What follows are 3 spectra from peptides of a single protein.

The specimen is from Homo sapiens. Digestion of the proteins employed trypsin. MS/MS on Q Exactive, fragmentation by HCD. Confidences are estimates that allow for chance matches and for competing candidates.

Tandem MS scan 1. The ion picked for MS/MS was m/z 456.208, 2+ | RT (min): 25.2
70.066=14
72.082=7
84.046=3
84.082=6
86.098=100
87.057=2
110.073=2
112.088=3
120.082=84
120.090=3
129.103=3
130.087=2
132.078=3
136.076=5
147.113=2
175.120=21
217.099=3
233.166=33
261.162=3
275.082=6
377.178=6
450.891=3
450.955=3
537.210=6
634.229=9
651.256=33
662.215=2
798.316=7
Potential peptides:
  LFNC(+57.02)SDR 99%
Ions assigned:
70.066=14 unknown
72.082=7 unknown
84.046=3 unknown
84.082=6 unknown
86.098=100 L/I immonium
87.057=2 N immonium
110.073=2 unknown
112.088=3 R-NH3 immonium
120.082=84 F immonium
120.090=3 unknown
129.103=3 unknown
130.087=2 unknown
132.078=3 unknown
136.076=5 unknown
147.113=2 unknown
175.120=21 y1
217.099=3 unknown
233.166=33 a2
261.162=3 b2
275.082=6 int. NC(+57.02)
377.178=6 y3
450.891=3 unknown
450.955=3 unknown
537.210=6 y4
634.229=9 y5-NH3
651.256=33 y5
662.215=2 unknown
798.316=7 y6

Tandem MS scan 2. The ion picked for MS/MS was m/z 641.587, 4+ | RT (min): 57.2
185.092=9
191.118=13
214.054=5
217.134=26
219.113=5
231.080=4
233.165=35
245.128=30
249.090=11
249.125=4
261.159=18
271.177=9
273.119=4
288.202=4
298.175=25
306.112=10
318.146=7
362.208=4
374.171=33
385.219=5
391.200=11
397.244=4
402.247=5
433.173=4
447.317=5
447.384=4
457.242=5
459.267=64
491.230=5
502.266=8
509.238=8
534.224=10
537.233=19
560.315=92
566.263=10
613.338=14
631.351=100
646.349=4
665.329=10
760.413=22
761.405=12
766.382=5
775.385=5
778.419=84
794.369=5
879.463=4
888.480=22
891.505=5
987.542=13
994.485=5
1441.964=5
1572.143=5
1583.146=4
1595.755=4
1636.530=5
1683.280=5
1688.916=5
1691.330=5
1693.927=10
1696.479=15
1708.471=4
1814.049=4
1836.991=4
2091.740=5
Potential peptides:
  IFTM(+15.99)GIDLTKPFEYLFATGNLR 99%
Ions assigned:
185.092=9 unknown
191.118=13 int. FA-CO
214.054=5 unknown
217.134=26 int. PF-CO
219.113=5 int. FA
231.080=4 int. TM(+15.99)-H2O
233.165=35 a2
245.128=30 int. PF
249.090=11 int. TM(+15.99)
249.125=4 int. FT
261.159=18 b2
271.177=9 y2-NH3
273.119=4 int. TGN
288.202=4 y2
298.175=25 unknown
306.112=10 int. TM(+15.99)G
318.146=7 int. M(+15.99)GI
362.208=4 b3
374.171=33 int. PFE
385.219=5 y3-NH3
391.200=11 unknown
397.244=4 unknown
402.247=5 y3
433.173=4 int. M(+15.99)GID
447.317=5 unknown
447.384=4 unknown
457.242=5 unknown
459.267=64 y4
491.230=5 b4-H2O
502.266=8 b5-CH4SO
509.238=8 b4
534.224=10 unknown
537.233=19 int. PFEY
560.315=92 y5
566.263=10 b5
613.338=14 y6-H2O
631.351=100 y6
646.349=4 unknown
665.329=10 unknown
760.413=22 y7-H2O
761.405=12 unknown
766.382=5 a7
775.385=5 unknown
778.419=84 y7
794.369=5 b7
879.463=4 unknown
888.480=22 unknown
891.505=5 y8
987.542=13 unknown
994.485=5 unknown
1441.964=5 unknown
1572.143=5 unknown
1583.146=4 unknown
1595.755=4 unknown
1636.530=5 unknown
1683.280=5 unknown
1688.916=5 unknown
1691.330=5 unknown
1693.927=10 unknown
1696.479=15 unknown
1708.471=4 unknown
1814.049=4 unknown
1836.991=4 unknown
2091.740=5 unknown

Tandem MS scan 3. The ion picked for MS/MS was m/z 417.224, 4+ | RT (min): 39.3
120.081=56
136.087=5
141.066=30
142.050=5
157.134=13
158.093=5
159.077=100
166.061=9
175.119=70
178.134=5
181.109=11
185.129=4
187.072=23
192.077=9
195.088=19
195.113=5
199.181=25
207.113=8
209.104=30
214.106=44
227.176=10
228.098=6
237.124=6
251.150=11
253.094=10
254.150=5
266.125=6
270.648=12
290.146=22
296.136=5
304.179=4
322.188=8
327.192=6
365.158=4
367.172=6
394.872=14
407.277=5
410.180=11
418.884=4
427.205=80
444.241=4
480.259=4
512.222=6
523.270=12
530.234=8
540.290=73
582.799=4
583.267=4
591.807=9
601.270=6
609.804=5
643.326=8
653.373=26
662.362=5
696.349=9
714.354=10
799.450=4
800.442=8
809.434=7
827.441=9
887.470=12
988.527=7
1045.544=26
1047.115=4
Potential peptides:
  DALLAHGTSFLLHDR 99%
Ions assigned:
120.081=56 F immonium
136.087=5 unknown
141.066=30 unknown
142.050=5 unknown
157.134=13 int. AL-CO
158.093=5 y1-NH3
159.077=100 a2
166.061=9 unknown
175.119=70 y1
178.134=5 unknown
181.109=11 int. AH-CO
185.129=4 int. AL
187.072=23 b2
192.077=9 unknown
195.088=19 int. HG
195.113=5 unknown
199.181=25 int. LL-CO
207.113=8 unknown
209.104=30 int. AH
214.106=44 y3(2+)
227.176=10 int. LL
228.098=6 unknown
237.124=6 unknown
251.150=11 int. LH
253.094=10 int. HD
254.150=5 unknown
266.125=6 int. AHG
270.648=12 y4(2+)
290.146=22 y2
296.136=5 int. HGT
304.179=4 unknown
322.188=8 int. LAH
327.192=6 y5(2+)
365.158=4 unknown
367.172=6 int. AHGT
394.872=14 y10(3+)
407.277=5 unknown
410.180=11 y3-NH3
418.884=4 unknown
427.205=80 y3
444.241=4 y7(2+)
480.259=4 unknown
512.222=6 unknown
523.270=12 y9(2+)
530.234=8 unknown
540.290=73 y4
582.799=4 y10-H2O(2+)
583.267=4 unknown
591.807=9 y10(2+)
601.270=6 unknown
609.804=5 unknown
643.326=8 unknown
653.373=26 y5
662.362=5 unknown
696.349=9 unknown
714.354=10 unknown
799.450=4 unknown
800.442=8 y6
809.434=7 unknown
827.441=9 unknown
887.470=12 y7
988.527=7 y8
1045.544=26 y9
1047.115=4 unknown

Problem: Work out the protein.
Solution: DNA-directed RNA polymerase I subunit RPA2 (POLR1B, Q9H9Y6).

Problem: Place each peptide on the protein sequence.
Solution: IFTMGIDLTKPFEYLFATGNLR (419-440), DALLAHGTSFLLHDR (1043-1057), LFNCSDR (1058-1064).

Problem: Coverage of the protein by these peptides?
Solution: 4%, that is 44 of 1135 residues.